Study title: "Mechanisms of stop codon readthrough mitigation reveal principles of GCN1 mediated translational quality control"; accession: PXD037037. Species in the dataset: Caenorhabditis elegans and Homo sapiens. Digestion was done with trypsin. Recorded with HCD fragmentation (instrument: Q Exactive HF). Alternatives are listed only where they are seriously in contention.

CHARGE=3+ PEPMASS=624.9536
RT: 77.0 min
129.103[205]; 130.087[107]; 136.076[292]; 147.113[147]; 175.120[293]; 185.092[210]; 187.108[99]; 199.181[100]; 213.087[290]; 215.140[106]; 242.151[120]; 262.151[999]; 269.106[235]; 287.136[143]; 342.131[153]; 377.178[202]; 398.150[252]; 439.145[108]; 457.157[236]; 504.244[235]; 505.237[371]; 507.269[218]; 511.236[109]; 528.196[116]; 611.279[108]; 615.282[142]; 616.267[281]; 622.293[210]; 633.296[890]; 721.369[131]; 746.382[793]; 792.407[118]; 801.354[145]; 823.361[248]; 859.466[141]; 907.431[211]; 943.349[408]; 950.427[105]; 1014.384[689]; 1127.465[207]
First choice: MHELDSDDALLQQDSR (confidence 0.99)
Calculated monoisotopic mass: 1871.8320 Da
Precursor mass error: +3.7 ppm
Intensity explained: 60%
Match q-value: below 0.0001
Measured neutral mass: 1871.839 Da
Identified fragments:
175.120,y1
242.151,int. LQ
262.151,y2
269.106,b2
377.178,y3
398.150,b3
505.237,y4
511.236,b4
615.282,y5-H2O
616.267,y5-NH3
633.296,y5
746.382,y6
859.466,y7
943.349,b8
1014.384,b9
1127.465,b10